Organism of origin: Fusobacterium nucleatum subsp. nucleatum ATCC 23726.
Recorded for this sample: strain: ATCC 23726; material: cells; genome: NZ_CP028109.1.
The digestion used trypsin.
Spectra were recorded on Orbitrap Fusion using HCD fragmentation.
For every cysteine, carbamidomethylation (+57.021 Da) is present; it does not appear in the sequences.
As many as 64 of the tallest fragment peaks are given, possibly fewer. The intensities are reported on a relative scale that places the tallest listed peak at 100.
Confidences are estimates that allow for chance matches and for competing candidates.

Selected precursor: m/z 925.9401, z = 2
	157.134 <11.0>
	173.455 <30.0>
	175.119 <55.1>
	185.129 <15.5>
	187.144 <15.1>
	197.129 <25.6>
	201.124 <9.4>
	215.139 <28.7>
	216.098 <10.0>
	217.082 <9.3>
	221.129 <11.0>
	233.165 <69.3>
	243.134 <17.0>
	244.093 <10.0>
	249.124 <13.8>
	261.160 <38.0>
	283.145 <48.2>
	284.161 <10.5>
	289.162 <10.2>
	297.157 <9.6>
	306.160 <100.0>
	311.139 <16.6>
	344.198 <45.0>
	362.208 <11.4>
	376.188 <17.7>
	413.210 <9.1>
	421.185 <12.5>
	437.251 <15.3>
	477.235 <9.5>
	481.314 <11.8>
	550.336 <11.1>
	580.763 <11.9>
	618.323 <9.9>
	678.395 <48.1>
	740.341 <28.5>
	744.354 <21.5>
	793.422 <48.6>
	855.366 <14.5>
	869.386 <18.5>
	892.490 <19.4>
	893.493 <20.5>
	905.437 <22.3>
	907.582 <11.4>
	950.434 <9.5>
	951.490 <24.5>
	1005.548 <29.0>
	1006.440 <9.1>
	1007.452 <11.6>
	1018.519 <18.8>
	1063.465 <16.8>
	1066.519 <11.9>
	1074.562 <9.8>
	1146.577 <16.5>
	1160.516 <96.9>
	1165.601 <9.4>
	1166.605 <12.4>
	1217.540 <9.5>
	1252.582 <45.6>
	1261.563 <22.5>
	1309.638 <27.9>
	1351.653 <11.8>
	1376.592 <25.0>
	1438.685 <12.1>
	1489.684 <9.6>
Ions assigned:
mz,ion
175.119,y1 +R
306.160,y2 +M
421.185,y3 +D
740.341,y6 +AFT
869.386,y7 +E
1006.440,y8 +H
1063.465,y9 +G
1160.516,y10 +P
580.763,y10++
1261.563,y11 +T
1376.592,y12 +D
1489.684,y13 +I
215.139,b2 +IT
362.208,b3 +F
197.129,b2-H2O
344.198,b3-H2O
187.144,a2
376.188,internal FID
477.235,internal TFID
Leading candidate: ITFIDTPGHEAFTDMR (prob. 0.99)
Modifications: none | Formula: C82H123N21O26S | Calculated monoisotopic mass: 1849.8669 Da | Backbone bonds with an ion: 12 of 15 | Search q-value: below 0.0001 | Protein: Translation initiation factor IF-2 (infB, Q8R5Z1) | Position in protein: 288-303 | Measured neutral mass: 1849.866 Da | Residues whose order the peaks leave open: I1-T2, A11-T13